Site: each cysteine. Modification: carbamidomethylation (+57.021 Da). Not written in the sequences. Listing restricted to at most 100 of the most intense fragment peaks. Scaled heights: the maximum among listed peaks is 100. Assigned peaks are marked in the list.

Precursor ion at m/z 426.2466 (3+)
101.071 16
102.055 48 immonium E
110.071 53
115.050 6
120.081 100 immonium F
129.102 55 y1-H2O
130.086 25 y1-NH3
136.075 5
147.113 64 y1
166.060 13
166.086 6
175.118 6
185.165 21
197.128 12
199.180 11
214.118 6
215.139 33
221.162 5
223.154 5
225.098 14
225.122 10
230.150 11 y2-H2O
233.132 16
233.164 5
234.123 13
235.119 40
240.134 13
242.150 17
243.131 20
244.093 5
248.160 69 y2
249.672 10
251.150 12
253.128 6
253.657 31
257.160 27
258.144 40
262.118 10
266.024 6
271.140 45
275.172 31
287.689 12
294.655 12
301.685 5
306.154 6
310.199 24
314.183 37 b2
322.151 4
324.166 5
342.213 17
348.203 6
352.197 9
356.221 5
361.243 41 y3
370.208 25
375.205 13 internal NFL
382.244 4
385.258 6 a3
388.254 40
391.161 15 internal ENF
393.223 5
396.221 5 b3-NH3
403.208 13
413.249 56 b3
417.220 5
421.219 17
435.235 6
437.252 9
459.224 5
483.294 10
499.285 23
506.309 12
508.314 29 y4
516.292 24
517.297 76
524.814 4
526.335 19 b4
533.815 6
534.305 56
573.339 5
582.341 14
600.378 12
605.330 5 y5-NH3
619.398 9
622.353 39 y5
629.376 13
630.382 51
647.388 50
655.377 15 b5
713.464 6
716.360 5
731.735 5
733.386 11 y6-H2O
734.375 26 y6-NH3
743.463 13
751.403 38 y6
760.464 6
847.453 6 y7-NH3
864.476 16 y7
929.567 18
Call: AK(gg)VLENFLTK (0.99)
PTMs: a diglycine remnant of ubiquitin on K2
Molecular formula: C58H97N15O17
Calculated mass: 1275.7187 Da
Matched intensity: 38%
Bonds covered: 8 of 9
From protein: E3 ubiquitin/ISG15 ligase TRIM25 (Trim25, Q61510)
Residues: 443-452
Observed mass: 1275.718 Da
Apparently also in the isolation window: LPHSVLLEIQK, charge 3, m/z 426.26; its peaks: y2 275.172, b3 348.203, y3 388.254, b4 435.235, y4 517.297, b5 534.305, y5 630.382, b6 647.388, y6 743.463, y8 929.567

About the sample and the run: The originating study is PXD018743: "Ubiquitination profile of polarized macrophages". Biological source: Mus musculus. The sample: material: macrophages; treatment: interleukin-4; extract: K-ε-GG ubiquitin remnant peptide enrichment. The digest was prepared with trypsin. Measured on Q Exactive (HCD).